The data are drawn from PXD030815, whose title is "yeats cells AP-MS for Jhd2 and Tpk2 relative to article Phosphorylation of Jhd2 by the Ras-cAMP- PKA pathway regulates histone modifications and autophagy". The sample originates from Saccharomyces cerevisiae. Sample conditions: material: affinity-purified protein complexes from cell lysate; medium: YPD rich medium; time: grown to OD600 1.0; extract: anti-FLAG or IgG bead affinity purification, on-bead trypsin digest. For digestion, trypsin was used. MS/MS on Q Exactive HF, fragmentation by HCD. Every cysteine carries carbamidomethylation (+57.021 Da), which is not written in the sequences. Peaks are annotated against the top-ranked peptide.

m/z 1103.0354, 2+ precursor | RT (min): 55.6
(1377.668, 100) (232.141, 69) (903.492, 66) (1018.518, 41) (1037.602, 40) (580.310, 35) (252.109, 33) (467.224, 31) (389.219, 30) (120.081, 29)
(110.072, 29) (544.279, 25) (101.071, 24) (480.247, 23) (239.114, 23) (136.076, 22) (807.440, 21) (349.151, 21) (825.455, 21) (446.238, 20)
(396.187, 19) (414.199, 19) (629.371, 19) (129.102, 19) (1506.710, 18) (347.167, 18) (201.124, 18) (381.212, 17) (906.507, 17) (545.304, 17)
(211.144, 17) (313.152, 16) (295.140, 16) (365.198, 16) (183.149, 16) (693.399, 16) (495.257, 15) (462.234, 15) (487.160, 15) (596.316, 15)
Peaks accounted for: 101.071 (immonium Q), 120.081 (immonium F), 232.141 (y2), 347.167 (y3), 446.238 (y4), 545.304 (y5), 903.492 (y9), 1018.518 (y10), 1377.668 (y13), 1506.710 (y14)
Call: MAQGPTLEPFDN(deam)GTSLVVDGR 0.90
PTMs: deamidation on N12; Elemental formula: C94H149N25O34S; Calculated monoisotopic mass: 2204.0419 Da; Mass error: +6.5 ppm; Matched intensity: 39%; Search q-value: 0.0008; Protein match: Elongator complex protein 1 (IKI3, Q06706); Residues: 428-448; Observed mass: 2204.056 Da